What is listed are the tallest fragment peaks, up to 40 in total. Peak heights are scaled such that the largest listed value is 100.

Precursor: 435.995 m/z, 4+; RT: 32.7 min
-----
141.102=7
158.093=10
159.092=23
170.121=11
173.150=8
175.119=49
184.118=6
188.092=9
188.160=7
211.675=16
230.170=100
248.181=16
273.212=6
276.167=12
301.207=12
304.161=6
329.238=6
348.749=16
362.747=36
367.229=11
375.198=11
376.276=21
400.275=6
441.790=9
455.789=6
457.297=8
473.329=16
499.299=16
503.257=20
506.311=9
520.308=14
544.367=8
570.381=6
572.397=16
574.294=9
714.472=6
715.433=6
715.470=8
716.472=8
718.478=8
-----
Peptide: [+229.1629]-HK[+229.1629]WEQAGAAER
Probability correct: 99%
Also possible: none
Monoisotopic mass: 1739.9473 Da
Intensity explained: 52%
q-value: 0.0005
Precursor neutral mass: 1739.951 Da
Residues whose order the peaks leave open: G7-A8
Peak identities: 158.093 y1-NH3; 159.092 immonium W; 175.119 y1; 184.118 b1++; 230.170 cleaved tag; 304.161 y2; 362.747 b2++; 367.229 b1; 375.198 y3; 455.789 b3++; 503.257 y5; 520.308 b4++; 574.294 y6

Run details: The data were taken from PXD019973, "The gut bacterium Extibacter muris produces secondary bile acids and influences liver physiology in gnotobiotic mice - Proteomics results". Sampled organism(s): Mus musculus. Conditions of this sample: material: liver. Protease: trypsin. Instrument for these spectra: Q Exactive HF.